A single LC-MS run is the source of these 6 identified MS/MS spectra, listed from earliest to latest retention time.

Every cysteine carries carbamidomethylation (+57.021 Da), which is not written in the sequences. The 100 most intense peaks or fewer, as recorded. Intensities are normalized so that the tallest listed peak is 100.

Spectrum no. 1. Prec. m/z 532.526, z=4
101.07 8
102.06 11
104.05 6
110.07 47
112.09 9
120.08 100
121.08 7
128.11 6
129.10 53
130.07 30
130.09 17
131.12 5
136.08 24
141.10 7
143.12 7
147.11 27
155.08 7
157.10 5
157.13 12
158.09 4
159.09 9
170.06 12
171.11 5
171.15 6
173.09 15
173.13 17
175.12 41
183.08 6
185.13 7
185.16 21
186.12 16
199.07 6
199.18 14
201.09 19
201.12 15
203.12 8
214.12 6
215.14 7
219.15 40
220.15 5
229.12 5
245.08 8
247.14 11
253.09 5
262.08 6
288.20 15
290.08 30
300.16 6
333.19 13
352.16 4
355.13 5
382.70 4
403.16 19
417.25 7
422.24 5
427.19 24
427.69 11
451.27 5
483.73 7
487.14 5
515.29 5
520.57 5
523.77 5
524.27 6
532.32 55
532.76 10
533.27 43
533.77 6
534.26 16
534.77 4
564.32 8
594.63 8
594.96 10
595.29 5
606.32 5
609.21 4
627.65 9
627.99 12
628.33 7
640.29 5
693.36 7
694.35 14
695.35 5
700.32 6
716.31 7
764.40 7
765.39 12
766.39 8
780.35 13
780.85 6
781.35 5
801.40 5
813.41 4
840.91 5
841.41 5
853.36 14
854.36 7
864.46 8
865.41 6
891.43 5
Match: FVVTGSKDETIHIYDM[+15.9949]KK
Match probability: 90%
Next best: nothing close
Theoretical neutral mass: 2126.0718 Da; Backbone bonds with an ion: 7 of 17; Order taken from the database: F1-V2, G5-H12, Y14-D15, M16-K17
Identified fragments:
mz,ion
102.06,imm(E)
104.05,imm(M)
110.07,imm(H)
120.08,imm(F)
121.08,imm(F) isotope
129.10,y1-H2O
130.09,y1-NH3
136.08,imm(Y)
147.11,y1
219.15,a2
220.15,a2 isotope
247.14,b2
422.24,y3
523.77,b10-H2O++
594.63,y15+++
594.96,y15+++ isotope
595.29,y15+++ 2nd isotope
627.65,y16+++
627.99,y16+++ isotope
628.33,y16+++ 2nd isotope
700.32,y5
813.41,y6
840.91,y14++
841.41,y14++ isotope
891.43,y15++

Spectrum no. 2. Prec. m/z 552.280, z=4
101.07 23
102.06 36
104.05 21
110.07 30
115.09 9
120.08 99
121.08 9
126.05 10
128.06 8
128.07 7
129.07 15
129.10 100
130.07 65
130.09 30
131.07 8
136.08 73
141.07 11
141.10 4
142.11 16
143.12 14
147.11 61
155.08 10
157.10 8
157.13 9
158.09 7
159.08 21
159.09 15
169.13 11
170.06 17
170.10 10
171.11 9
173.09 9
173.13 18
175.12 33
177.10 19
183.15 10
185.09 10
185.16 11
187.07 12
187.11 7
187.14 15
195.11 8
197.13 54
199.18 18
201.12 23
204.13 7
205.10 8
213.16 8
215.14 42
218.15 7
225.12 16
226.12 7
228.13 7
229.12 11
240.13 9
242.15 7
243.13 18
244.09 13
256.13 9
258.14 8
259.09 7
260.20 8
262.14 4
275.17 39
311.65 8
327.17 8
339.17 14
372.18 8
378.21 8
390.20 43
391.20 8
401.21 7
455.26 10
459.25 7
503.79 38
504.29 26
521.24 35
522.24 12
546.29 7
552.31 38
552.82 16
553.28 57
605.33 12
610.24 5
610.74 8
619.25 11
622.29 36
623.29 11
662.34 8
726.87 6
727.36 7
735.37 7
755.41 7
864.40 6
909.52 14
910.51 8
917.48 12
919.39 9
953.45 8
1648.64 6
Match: ELNEDKLEKLEELTMDGAK selected as M+1
Match probability: 90%
Next best: nothing close
Theoretical neutral mass: 2204.0882 Da; Backbone bonds with an ion: 8 of 18; Order taken from the database: E1-L2, N3-E12
Identified fragments:
mz,ion
102.06,a1
104.05,imm(M)
129.10,y1-H2O
130.09,y1-NH3
147.11,y1
201.12,y2-NH3
215.14,a2
218.15,y2
225.12,b2-H2O
243.13,b2
244.09,int DGA
258.14,y3-NH3
275.17,y3
311.65,y6++
339.17,b3-H2O
372.18,int LEE
390.20,y4
391.20,y4 isotope
521.24,y5
522.24,y5 isotope
622.29,y6
623.29,y6 isotope
662.34,b11-H2O++
726.87,b12-H2O++
727.36,b12-H2O++ isotope
735.37,y7
953.45,b8-H2O

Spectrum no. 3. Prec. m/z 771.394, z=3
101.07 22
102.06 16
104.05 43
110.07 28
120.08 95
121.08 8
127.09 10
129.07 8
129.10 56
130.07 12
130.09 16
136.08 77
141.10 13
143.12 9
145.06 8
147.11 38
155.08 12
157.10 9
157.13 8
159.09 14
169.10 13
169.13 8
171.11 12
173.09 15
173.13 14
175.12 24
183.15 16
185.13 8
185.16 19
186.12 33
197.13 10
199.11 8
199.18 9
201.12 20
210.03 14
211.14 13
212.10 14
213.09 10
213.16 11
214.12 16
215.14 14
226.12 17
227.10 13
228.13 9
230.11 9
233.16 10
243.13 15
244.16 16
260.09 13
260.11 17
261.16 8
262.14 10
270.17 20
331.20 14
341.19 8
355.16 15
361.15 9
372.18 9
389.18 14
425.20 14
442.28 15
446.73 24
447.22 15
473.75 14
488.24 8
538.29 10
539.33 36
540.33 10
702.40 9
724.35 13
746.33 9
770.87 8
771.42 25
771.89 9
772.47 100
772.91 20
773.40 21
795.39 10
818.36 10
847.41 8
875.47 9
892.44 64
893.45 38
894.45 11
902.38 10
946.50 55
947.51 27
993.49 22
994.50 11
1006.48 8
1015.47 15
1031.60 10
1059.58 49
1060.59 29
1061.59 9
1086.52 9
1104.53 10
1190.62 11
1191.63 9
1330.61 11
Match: LVTREEFAIMQTPAGELYDK selected as M+1
Match probability: 90%
Next best: nothing close
Theoretical neutral mass: 2310.1566 Da; Backbone bonds with an ion: 13 of 19; Order taken from the database: L1-V2, T3-F7, G15-E16
Identified fragments:
mz,ion
101.07,imm(Q)
102.06,imm(E)
104.05,imm(M)
120.08,imm(F)
121.08,imm(F) isotope
129.10,y1-H2O
130.09,y1-NH3
136.08,imm(Y)
147.11,y1
185.16,a2
213.16,b2
226.12,int PAG
262.14,y2
355.16,int PAGE
361.15,int MQT
425.20,y3
446.73,y8++
447.22,y8++ isotope
473.75,b8++
488.24,y9-H2O++
538.29,y4
724.35,y6
795.39,y7
875.47,b7
892.44,y8
893.45,y8 isotope
894.45,y8 2nd isotope
946.50,b8
947.51,b8 isotope
993.49,y9
994.50,y9 isotope
1031.60,a9
1059.58,b9
1060.59,b9 isotope
1061.59,b9 2nd isotope
1104.53,y10-NH3
1190.62,b10
1191.63,b10 isotope

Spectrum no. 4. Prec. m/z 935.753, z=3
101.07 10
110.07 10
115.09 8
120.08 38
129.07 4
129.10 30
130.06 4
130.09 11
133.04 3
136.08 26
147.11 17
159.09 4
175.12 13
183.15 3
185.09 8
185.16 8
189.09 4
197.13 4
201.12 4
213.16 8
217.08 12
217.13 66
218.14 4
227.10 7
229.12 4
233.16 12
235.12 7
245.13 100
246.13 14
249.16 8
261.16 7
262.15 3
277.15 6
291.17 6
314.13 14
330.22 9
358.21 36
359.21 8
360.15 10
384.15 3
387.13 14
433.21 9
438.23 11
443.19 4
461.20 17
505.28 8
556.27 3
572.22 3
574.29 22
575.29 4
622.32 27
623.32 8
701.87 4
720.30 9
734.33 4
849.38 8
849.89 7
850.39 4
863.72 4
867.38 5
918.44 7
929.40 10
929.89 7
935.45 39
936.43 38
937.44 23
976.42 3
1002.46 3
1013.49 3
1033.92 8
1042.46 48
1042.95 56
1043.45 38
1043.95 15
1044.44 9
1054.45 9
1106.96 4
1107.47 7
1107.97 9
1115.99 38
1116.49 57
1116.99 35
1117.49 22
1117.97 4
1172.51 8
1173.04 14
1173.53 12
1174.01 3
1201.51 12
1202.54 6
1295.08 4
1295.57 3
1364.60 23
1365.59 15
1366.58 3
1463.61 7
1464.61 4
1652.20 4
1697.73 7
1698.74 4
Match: TDPFIFPECPHVYFCGNTPSFGSK selected as M+1
Match probability: 90%
Next best: nothing close
Theoretical neutral mass: 2803.2411 Da; Backbone bonds with an ion: 14 of 23; Order taken from the database: T1-D2, P7-E8, P10-V12, C15-T18, P19-S20, G22-S23
Identified fragments:
mz,ion
110.07,imm(H)
120.08,imm(F)
129.10,y1-H2O
130.09,y1-NH3
133.04,imm(C(cam))
136.08,imm(Y)
147.11,y1
189.09,a2
217.08,b2
291.17,y3
314.13,b3
358.21,int PFI
359.21,int PFI isotope
360.15,int DPF
387.13,int PEC
433.21,a4
438.23,y4
443.19,b4-H2O
461.20,b4
505.28,int PFIF
556.27,b5-H2O
574.29,b5
575.29,b5 isotope
622.32,y6
623.32,y6 isotope
849.38,y15++
849.89,y15++ isotope
850.39,y15++ 2nd isotope
929.40,y16++
929.89,y16++ isotope
1033.92,y18-NH3++
1042.46,y18++
1042.95,y18++ isotope
1043.45,y18++ 2nd isotope
1043.95,y18++ 3rd isotope
1054.45,y10
1106.96,y19-H2O++
1107.47,b9
1115.99,y19++
1116.49,y19++ isotope
1116.99,y19++ 2nd isotope
1117.49,y19++ 3rd isotope
1172.51,y20++
1201.51,y11
1364.60,y12
1365.59,y12 isotope

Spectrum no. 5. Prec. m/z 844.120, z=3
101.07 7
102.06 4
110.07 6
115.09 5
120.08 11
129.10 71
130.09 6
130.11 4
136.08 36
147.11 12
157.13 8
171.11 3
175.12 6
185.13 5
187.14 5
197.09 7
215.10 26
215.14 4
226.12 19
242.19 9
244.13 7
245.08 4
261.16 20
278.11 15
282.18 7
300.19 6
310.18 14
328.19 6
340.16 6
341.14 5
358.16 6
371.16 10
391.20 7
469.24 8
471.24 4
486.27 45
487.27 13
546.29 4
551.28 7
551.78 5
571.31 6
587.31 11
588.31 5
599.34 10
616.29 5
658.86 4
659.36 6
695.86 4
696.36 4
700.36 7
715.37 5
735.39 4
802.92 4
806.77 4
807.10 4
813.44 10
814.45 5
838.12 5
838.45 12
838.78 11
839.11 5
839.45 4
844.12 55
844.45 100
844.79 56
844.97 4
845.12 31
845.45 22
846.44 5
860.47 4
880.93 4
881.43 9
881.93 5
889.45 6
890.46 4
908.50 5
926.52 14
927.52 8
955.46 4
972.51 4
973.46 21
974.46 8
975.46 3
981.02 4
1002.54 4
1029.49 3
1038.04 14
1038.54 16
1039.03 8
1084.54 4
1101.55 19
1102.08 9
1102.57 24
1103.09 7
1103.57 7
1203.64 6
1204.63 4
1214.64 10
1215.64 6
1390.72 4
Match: [+43.0058]-ATLKDQLIYNLLKEEQTPQNK
Match probability: 99%
Next best: nothing close
Theoretical neutral mass: 2529.3439 Da; Backbone bonds with an ion: 12 of 20; Order taken from the database: A1-Q6, Y9-N10, P18-Q19
Identified fragments:
mz,ion
101.07,imm(Q)
102.06,imm(E)
129.10,y1-H2O
130.09,y1-NH3
130.11,y1-H2O isotope
136.08,imm(Y)
147.11,y1
244.13,y2-NH3
261.16,y2
340.16,int PQN
391.20,int IYN
469.24,y4-NH3
486.27,y4
487.27,y4 isotope
551.28,y9++
551.78,y9++ isotope
587.31,y5
658.86,b11++
659.36,b11++ isotope
700.36,b6
715.37,y6
802.92,y13++
813.44,b7
814.45,b7 isotope
838.12,p-H2O+++
838.45,p-NH3+++
838.78,p-NH3+++ isotope
839.11,p-NH3+++ 2nd isotope
839.45,p-NH3+++ 3rd isotope
844.12,p+++
844.45,p+++ isotope
844.79,p+++ 2nd isotope
845.12,p+++ 3rd isotope
908.50,b15++
926.52,b8
927.52,b8 isotope
955.46,y8-H2O
972.51,b16++
973.46,y8
974.46,y8 isotope
975.46,y8 2nd isotope
1084.54,y9-NH3
1101.55,y9
1203.64,b10
1214.64,y10
1215.64,y10 isotope

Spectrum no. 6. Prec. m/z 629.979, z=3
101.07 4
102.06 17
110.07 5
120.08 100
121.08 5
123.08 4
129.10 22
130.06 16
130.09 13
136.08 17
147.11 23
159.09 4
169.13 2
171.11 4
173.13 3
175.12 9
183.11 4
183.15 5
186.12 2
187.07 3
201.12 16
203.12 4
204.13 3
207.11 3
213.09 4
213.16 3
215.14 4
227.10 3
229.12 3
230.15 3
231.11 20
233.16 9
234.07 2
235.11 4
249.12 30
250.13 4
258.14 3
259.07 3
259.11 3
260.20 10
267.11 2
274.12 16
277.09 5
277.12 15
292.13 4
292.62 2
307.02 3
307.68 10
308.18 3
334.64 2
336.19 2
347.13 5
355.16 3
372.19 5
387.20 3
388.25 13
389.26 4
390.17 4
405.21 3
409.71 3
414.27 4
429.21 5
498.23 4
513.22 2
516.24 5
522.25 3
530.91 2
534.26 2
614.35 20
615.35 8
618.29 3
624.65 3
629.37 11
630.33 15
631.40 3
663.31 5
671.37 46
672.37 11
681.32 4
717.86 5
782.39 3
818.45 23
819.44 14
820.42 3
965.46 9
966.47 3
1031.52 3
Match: EFIGSFLEM[+15.9949]FGPEGALK
Match probability: 99%
Next best: nothing close
Theoretical neutral mass: 1886.9124 Da; Backbone bonds with an ion: 9 of 16; Order taken from the database: E1-F2, I3-S5, L7-M9, P12-E13, G14-A15
Identified fragments:
mz,ion
102.06,a1
120.08,imm(F)
121.08,imm(F) isotope
129.10,y1-H2O
130.09,y1-NH3
147.11,y1
171.11,int IG
187.07,int EG
207.11,int SF-CO
227.10,int PE
235.11,int SF
249.12,a2
250.13,a2 isotope
258.14,int IGS
259.07,int EM[+15.9949]-H2O
259.11,b2-H2O
260.20,y2
274.12,int GSF-H2O
277.09,int EM[+15.9949]
277.12,b2
292.13,int GSF
307.68,y6++
308.18,y6++ isotope
336.19,y7++
355.16,int PEGA
372.19,b3-H2O
388.25,y4
389.26,y4 isotope
390.17,int LEM[+15.9949]
405.21,int FIGS
429.21,b4-H2O
516.24,b5-H2O
534.26,b5
614.35,y6
663.31,b6-H2O
671.37,y7
681.32,b6
818.45,y8

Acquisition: Organism of origin: Homo sapiens. Cleavage enzyme: trypsin. Ions fragmented via HCD.